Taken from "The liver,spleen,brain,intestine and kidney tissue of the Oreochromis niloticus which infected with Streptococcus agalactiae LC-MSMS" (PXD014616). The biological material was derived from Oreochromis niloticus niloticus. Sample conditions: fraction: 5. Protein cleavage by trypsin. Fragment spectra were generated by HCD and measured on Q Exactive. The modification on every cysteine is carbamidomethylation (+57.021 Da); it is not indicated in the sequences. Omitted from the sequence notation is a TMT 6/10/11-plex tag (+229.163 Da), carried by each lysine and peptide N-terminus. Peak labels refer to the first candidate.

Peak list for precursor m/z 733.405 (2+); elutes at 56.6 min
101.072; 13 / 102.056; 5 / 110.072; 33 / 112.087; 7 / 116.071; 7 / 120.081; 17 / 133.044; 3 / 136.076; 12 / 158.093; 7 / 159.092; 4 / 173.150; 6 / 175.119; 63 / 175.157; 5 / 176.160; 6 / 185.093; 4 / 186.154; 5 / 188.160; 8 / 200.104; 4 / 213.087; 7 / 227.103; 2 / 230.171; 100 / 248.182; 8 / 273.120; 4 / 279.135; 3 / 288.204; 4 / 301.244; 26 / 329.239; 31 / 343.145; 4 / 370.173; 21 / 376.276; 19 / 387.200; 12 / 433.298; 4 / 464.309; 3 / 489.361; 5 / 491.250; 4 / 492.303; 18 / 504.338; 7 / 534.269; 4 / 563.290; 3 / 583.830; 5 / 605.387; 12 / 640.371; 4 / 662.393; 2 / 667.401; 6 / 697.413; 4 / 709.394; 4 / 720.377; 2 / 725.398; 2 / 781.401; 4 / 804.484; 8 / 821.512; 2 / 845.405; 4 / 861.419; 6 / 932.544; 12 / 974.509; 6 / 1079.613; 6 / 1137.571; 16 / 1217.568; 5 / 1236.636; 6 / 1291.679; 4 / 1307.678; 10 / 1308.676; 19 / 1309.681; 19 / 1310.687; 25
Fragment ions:
y(1) +R	175.119
y(3) +PD	387.200
y(4) +F	534.269
y(7) +QAQ	861.419
y(8) +L	974.509
y(9) +Y	1137.571
b(1) +V	329.239
b(2) +Y	492.303
b(3) +L	605.387
b(5) +QA	804.484
b(6) +Q	932.544
b(7) +F	1079.613
y(1)-NH3	158.093
y(2)-NH3	273.120
y(3)-NH3	370.173
a(1)	301.244
a(2)	464.309
internal PD-CO	185.093
internal QA	200.104
internal PD	213.087
Imm-Q	101.072
Imm-R-NH3	112.087
Imm-F	120.081
Imm-Y	136.076
intact tag	230.171
Best match: VYLQAQFPDR
Probability correct: 99%
PTMs: only the fixed ones | Chemical formula: C65[13C]4H105N16[15N]O18 | Calculated monoisotopic mass: 1464.7928 Da | Share of listed intensity explained: 61% | Backbone bonds with an ion: 7 of 9 | Peptide ends: one end was not made by the enzyme